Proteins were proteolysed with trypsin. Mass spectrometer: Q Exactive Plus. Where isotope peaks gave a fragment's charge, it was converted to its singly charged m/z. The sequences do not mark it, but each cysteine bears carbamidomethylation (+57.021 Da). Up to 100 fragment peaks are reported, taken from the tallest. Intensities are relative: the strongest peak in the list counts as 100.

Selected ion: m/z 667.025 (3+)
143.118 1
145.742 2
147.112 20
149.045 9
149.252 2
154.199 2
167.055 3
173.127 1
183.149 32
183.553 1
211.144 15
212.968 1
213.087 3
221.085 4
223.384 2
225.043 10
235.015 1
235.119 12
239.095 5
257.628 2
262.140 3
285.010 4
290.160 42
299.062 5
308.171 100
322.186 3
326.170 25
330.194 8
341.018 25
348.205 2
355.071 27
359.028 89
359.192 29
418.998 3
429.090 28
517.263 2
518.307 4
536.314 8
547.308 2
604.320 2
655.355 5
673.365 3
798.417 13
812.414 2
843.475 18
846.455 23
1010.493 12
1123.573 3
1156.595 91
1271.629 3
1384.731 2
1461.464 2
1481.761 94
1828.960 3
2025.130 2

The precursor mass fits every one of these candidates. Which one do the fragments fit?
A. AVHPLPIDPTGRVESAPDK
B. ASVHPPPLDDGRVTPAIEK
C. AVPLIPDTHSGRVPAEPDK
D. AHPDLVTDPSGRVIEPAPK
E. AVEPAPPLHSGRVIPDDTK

AVHPLPIDPTGRVESAPDK, option A.

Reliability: confident, 99%
Peaks accounted for: 143.118 [a2] | 147.112 [y1] | 183.149 [PL-CO internal] | 211.144 [PL internal] | 213.087 [DP internal] | 235.119 [HP internal] | 262.140 [y2] | 290.160 [b3-H2O] | 308.171 [b3] | 326.170 [PID internal] | 348.205 [HPL internal] | 359.192 [y3] | 517.263 [y5] | 518.307 [b5] | 843.475 [b8] | 846.455 [y16++] | 1156.595 [y11] | 1271.629 [y12] | 1481.761 [y14] | 1828.960 [y17]